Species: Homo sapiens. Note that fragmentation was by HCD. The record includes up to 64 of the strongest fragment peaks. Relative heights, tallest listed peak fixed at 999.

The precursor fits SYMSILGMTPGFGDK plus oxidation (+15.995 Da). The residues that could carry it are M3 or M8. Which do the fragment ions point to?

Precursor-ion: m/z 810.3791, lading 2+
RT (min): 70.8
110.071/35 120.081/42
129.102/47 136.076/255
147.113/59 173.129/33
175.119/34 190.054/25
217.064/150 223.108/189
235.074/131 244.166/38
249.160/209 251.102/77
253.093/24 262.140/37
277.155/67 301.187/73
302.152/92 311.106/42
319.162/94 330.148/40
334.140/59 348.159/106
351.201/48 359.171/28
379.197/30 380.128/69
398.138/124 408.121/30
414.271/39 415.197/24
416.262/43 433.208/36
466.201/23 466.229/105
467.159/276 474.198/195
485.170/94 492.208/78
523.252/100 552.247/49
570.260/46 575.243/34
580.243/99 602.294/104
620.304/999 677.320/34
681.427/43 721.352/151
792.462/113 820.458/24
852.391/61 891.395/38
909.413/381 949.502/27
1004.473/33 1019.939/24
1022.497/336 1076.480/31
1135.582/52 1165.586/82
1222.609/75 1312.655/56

Putting the modification on M3 matches b3 at 398.138, y9 at 909.413 and y10 at 1022.497; putting it on M8 does not. The modified residue is M3: SYM(+15.99)SILGMTPGFGDK.

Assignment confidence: secure, 99%
What each peak is: 620.304 = y6, 909.413 = y9, 1022.497 = y10, 467.159 = b4-H2O, 136.076 = Y immonium, 474.198 = internal PGFGD, 223.108 = a2, 721.352 = y7, 217.064 = internal M(+15.99)S-H2O, 235.074 = internal M(+15.99)S, 398.138 = b3, 348.159 = internal M(+15.99)SI, 466.229 = y4, 602.294 = y6-H2O, 523.252 = y5, 580.243 = b5-H2O, 485.170 = b4, 319.162 = y3, 302.152 = internal LGM, 251.102 = b2, 1222.609 = y12, 380.128 = b3-H2O, 852.391 = y8, 334.140 = b3-CH4SO, 147.113 = y1, 1135.582 = y11, 129.102 = y1-H2O, 311.106 = internal YM(+15.99), 120.081 = F immonium, 330.148 = internal MTP, 891.395 = y9-H2O, 262.140 = y2, 359.171 = internal PGFG